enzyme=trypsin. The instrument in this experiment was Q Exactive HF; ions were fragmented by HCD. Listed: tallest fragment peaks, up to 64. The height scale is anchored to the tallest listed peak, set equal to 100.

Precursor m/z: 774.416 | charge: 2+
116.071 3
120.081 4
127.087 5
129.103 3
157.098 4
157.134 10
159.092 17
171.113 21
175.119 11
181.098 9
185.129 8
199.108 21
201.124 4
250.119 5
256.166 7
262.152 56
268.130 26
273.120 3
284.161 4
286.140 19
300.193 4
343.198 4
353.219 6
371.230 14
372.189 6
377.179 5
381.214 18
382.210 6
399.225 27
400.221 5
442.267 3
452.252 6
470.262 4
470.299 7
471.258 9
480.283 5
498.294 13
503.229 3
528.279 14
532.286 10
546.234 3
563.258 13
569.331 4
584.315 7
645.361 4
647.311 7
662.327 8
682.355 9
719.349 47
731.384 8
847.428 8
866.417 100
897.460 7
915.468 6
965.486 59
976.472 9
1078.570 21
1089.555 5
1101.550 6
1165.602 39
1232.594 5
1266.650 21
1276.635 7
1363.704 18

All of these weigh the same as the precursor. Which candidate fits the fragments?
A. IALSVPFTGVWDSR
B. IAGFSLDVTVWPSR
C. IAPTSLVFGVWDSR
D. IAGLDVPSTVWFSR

C; IAPTSLVFGVWDSR. Looking at matched b and y ions, we get 9 for A, 5 for B, 15 for C and 8 for D.

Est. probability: 99%
Peak assignments:
- 175.119: y1
- 262.152: y2
- 377.179: y3
- 563.258: y4
- 662.327: y5
- 719.349: y6
- 866.417: y7
- 965.486: y8
- 1078.570: y9
- 1165.602: y10
- 1266.650: y11
- 1363.704: y12
- 682.355: y12^2
- 185.129: b2
- 470.262: b5
- 546.234: y4-17
- 452.252: b5-18
- 157.134: a2
- 442.267: a5
- 129.103: int. GV-28
- 157.098: int. GV
- 171.113: int. PT-28
- 181.098: int. PT-18
- 199.108: int. PT
- 201.124: int. SL
- 268.130: int. PTS-18
- 286.140: int. PTS
- 300.193: int. SLV
- 399.225: int. PTSL
- 498.294: int. PTSLV
- 645.361: int. PTSLVF
- 120.081: Imm-F
- 159.092: Imm-W